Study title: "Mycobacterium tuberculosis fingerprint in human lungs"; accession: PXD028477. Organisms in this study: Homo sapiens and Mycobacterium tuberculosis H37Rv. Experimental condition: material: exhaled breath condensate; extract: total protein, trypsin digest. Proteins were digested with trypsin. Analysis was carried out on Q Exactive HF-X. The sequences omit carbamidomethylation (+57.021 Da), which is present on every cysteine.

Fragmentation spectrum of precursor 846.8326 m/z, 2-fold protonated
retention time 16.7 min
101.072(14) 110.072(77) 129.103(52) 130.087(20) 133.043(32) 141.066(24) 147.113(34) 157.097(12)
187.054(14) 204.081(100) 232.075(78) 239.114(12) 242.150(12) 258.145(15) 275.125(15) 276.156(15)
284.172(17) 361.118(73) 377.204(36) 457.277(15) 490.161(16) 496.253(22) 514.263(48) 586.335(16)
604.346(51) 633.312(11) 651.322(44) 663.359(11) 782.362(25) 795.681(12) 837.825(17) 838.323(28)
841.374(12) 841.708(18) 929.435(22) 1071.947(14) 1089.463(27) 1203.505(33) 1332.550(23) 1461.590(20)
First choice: CAEENCFMHHTEK
Estimated probability: 0.99
PTMs: only the fixed ones | Mass error: +0.9 ppm | Share of listed intensity explained: 79% | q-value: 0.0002 | Species: Bos taurus | Precursor neutral mass: 1691.651 Da | Order not fixed by the main ion series: C1-A2
What each peak is:
  110.07 Imm-H
  129.10 y1-H2O
  130.09 y1-NH3
  133.04 a1
  147.11 y1
  204.08 a2
  232.08 b2
  239.11 HT internal
  258.15 y2-H2O
  275.13 HH internal
  276.16 y2
  361.12 b3
  377.20 y3
  490.16 b4
  496.25 y4-H2O
  514.26 y4
  633.31 y5-H2O
  651.32 y5
  782.36 y6
  837.83 parent-H2O^2+
  838.32 parent-NH3^2+
  929.44 y7
  1089.46 y8
  1203.51 y9
  1332.55 y10
  1461.59 y11